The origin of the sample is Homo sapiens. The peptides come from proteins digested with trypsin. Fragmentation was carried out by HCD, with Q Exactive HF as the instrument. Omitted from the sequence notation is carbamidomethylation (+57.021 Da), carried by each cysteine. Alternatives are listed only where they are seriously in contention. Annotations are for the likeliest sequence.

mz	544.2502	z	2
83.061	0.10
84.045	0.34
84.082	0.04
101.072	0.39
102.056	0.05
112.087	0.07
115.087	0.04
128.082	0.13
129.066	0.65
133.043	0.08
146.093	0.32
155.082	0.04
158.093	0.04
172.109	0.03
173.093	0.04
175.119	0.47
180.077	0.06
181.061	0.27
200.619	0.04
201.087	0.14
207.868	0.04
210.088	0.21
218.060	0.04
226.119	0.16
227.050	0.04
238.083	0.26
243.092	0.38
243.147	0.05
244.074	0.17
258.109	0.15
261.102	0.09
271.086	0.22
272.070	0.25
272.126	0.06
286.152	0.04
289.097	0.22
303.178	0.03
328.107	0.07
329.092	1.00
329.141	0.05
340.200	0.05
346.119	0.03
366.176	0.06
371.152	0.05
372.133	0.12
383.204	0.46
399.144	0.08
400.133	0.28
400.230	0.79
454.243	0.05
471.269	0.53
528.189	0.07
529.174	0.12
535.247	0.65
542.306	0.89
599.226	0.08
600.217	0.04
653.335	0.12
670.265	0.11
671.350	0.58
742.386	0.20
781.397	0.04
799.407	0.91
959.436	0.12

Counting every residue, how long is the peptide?
10 residues in total.

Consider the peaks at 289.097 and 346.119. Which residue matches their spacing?
The interval measures 57.022 and matches glycine (G), residue mass 57.021.

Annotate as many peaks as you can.
84.045 is imm. E-H2O | 101.072 is a1 | 102.056 is imm. E | 112.087 is imm. R-NH3 | 129.066 is internal GA | 133.043 is imm. C(cam) | 158.093 is y1-NH3 | 173.093 is internal AE-CO | 175.119 is y1 | 201.087 is internal AE | 218.060 is internal CG | 226.119 is internal PQ | 258.109 is internal GAE | 261.102 is a2 | 271.086 is b2-H2O | 272.070 is b2-NH3 | 272.126 is internal AEA | 286.152 is y2-NH3 | 289.097 is b2 | 303.178 is y2 | 328.107 is b3-H2O | 329.092 is b3-NH3 | 346.119 is b3 | 383.204 is y3-NH3 | 399.144 is b4-H2O | 400.133 is b4-NH3 | 400.230 is y3 | 454.243 is y4-NH3 | 471.269 is y4 | 528.189 is b5-H2O | 529.174 is b5-NH3 | 535.247 is precursor-H2O²⁺ | 542.306 is y5 | 599.226 is b6-H2O | 653.335 is y6-H2O | 670.265 is b7-H2O | 671.350 is y6 | 742.386 is y7 | 781.397 is y8-H2O | 799.407 is y8 | 959.436 is y9

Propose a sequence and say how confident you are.
* QCGAEAAPQR (prob. 99%)

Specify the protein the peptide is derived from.
Scm-like with four MBT domains protein 1 (SFMBT1, Q9UHJ3), residues 364 to 373.

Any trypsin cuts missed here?
Zero.

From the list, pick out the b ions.
b2 and b3.

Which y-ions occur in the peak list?
y1, y2, y3, y4, y5, y6, y7, y8 and y9.